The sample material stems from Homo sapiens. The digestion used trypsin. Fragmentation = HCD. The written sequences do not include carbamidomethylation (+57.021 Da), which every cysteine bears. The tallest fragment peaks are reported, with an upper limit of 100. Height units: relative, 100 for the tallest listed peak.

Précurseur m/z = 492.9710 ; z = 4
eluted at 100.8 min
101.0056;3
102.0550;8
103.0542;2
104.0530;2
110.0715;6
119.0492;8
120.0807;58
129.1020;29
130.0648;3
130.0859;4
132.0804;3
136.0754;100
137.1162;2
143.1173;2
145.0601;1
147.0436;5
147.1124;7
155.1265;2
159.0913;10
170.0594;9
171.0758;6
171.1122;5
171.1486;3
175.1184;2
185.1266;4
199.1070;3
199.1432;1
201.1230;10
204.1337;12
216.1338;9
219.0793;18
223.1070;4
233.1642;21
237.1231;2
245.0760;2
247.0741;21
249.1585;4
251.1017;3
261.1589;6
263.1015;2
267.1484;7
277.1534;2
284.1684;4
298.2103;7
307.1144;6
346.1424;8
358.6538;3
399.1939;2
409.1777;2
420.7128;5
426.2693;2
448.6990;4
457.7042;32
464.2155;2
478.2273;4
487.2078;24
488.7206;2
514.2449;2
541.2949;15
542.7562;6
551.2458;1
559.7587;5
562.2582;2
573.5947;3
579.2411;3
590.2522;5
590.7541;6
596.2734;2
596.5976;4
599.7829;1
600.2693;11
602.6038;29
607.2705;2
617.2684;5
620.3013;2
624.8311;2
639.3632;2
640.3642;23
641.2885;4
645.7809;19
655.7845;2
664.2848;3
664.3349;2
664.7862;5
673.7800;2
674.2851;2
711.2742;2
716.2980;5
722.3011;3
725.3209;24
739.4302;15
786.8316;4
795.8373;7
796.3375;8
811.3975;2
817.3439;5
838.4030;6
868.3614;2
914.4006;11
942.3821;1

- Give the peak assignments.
  immonium Y = 136.0754; immonium F = 120.0807; y8(2+) = 457.7042; y16(3+) = 602.6038; y1-H2O = 129.1020; DM internal = 247.0741; DM-CO internal = 219.0793; y2 = 204.1337; y11(2+) = 600.2693; y8 = 914.4006; SK internal = 216.1338; y14(2+) M+1 = 796.3375; immonium E = 102.0550; y1 = 147.1124; y14(2+) = 795.8373; y10(2+) = 542.7562; immonium H = 110.0715; y7 = 817.3439; y12(2+) = 664.7862; y6 = 716.2980; GL internal = 171.1122; a2 = 223.1070; y14-H2O(2+) = 786.8316; b5 = 641.2885; y8-H2O(2+) = 448.6990; y1-NH3 = 130.0859; SKFD internal = 478.2273; y6(2+) = 358.6538; y13(2+) = 722.3011; y5 = 579.2411; PT internal = 199.1070; y15(3+) = 573.5947; b2 = 251.1017; PTHDME internal = 711.2742; FD internal = 263.1015; GL-CO internal = 143.1173; y12-H2O(2+) = 655.7845; y9(2+) = 514.2449; immonium M = 104.0530; y4 = 464.2155; y7(2+) = 409.1777; DE internal = 245.0760; b8 = 942.3821

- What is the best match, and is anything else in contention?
  YSKFDEN[Deamidated]GLPTHDMEGK
Conf.: firm, 99%